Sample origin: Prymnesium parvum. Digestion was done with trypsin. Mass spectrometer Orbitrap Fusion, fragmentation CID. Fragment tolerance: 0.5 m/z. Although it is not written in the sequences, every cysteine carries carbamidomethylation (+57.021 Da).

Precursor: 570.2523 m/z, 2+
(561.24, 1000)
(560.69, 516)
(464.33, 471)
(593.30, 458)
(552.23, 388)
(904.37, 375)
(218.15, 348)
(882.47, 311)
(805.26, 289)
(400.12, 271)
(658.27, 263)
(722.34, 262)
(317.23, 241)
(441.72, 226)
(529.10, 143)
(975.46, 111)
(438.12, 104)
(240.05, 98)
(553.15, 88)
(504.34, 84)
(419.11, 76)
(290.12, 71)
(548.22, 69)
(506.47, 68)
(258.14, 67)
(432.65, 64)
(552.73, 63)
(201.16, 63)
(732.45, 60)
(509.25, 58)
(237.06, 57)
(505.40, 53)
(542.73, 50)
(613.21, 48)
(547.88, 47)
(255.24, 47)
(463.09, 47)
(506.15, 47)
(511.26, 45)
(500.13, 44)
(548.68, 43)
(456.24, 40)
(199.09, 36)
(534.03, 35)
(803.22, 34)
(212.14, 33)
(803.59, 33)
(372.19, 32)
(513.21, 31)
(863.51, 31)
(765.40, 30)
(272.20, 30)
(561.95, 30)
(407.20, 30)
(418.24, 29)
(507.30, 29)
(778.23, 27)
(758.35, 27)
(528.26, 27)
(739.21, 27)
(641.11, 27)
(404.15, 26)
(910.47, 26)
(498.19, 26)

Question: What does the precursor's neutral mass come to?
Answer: It is 1138.490 Da, since (m/z − 1.00728) × 2 gives that value.

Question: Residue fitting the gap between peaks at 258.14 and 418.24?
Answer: Observed difference: 160.10. Matching residue: cysteine (C) with carbamidomethylation. Residue mass: 160.03.

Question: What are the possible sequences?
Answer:
1. EQCEEFVAK | 0.99

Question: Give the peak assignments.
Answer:
y(2)	218.15
y(3)	317.23
y(4)	464.33
y(5)	593.30
y(6)	722.34
y(7)	882.47
y(7)++	441.72
b(2)	258.14
b(3)	418.24
y(2)-NH3	201.16
b(2)-H2O	240.05
b(3)-H2O	400.12
b(4)-H2O	529.10
b(5)-H2O	658.27
b(6)-H2O	805.26
b(7)-H2O	904.37
b(8)-H2O	975.46
precursor-H2O++	561.24

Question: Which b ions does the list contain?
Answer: b2 and b3.

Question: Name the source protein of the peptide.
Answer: Proteasome subunit beta (AB1Y20_019034, A0AB34JTU4), residues 204 to 212.